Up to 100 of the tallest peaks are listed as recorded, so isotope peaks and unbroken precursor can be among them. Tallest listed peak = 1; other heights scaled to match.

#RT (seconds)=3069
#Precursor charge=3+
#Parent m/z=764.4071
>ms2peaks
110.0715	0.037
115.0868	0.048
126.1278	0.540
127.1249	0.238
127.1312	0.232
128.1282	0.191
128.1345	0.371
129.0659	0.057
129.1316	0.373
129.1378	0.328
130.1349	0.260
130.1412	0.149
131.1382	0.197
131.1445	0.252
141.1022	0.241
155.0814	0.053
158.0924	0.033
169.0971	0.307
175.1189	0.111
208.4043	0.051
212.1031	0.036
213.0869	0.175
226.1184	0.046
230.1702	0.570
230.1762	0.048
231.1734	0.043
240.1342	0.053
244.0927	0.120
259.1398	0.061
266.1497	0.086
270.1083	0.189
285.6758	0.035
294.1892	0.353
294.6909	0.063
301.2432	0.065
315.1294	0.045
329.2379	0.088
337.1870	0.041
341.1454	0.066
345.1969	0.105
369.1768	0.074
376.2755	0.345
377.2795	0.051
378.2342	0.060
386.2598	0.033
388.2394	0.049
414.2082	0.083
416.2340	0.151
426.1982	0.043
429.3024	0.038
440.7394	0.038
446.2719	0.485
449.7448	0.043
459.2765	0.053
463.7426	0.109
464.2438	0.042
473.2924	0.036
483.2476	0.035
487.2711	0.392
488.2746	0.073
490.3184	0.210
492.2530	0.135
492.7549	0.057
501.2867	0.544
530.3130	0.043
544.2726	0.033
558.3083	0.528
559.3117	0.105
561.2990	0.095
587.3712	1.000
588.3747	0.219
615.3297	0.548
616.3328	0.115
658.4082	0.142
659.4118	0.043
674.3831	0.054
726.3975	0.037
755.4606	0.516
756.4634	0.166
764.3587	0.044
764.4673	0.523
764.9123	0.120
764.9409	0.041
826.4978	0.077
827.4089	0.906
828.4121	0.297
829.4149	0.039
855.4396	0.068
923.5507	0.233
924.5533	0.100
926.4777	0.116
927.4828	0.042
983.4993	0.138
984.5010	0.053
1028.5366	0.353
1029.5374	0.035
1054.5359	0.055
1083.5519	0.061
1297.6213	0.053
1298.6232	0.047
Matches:
* (tmt)-DAAAGPDVGAAGDAPAPAPNK(tmt)	0.99
Modified residues: a TMT 6/10/11-plex tag on the N-terminus and a TMT 6/10/11-plex tag on K21
Theoretical neutral mass: 2290.1959 Da
Precursor mass error: +1.5 ppm
Share of listed intensity explained: 78%
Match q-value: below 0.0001
Observed mass: 2290.199 Da
Peak assignments:
126.1278	reporter ion
127.1249	reporter ion
127.1312	reporter ion
128.1282	reporter ion
128.1345	reporter ion
129.0659	int AG
129.1316	reporter ion
129.1378	reporter ion
130.1349	reporter ion
130.1412	reporter ion
131.1382	reporter ion
131.1445	reporter ion
141.1022	int AP-CO
155.0814	int GP
169.0971	int AP
212.1031	int PN
213.0869	int PD
226.1184	int AGP
230.1702	cleaved tag
231.1734	cleaved tag iso1
240.1342	int APA
244.0927	int AGD
266.1497	int PAP
270.1083	int GPD
285.6758	y3-NH3^2+
294.1892	y3^2+
294.6909	y3^2+ iso1
315.1294	int AAGD
337.1870	int APAP
341.1454	int AGPD
345.1969	b1
369.1768	int GPDV
376.2755	y1
377.2795	y1 iso1
378.2342	y5^2+
388.2394	a2
416.2340	b2
459.2765	a3
473.2924	y2-NH3
487.2711	b3
488.2746	b3 iso1
490.3184	y2
530.3130	a4
558.3083	b4
559.3117	b4 iso1
587.3712	y3
588.3747	y3 iso1
615.3297	b5
616.3328	b5 iso1
658.4082	y4
659.4118	y4 iso1
755.4606	y5
756.4634	y5 iso1
826.4978	y6
827.4089	b7
828.4121	b7 iso1
829.4149	b7 iso2
923.5507	y7
924.5533	y7 iso1
926.4777	b8
927.4828	b8 iso1
983.4993	b9
984.5010	b9 iso1
1054.5359	b10
1297.6213	b13
1298.6232	b13 iso1

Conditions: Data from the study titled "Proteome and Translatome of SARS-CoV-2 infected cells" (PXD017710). Sample origin: Homo sapiens. The peptides come from proteins digested with trypsin. Mass spectrometer: Q Exactive HF. Fragmentation method: HCD.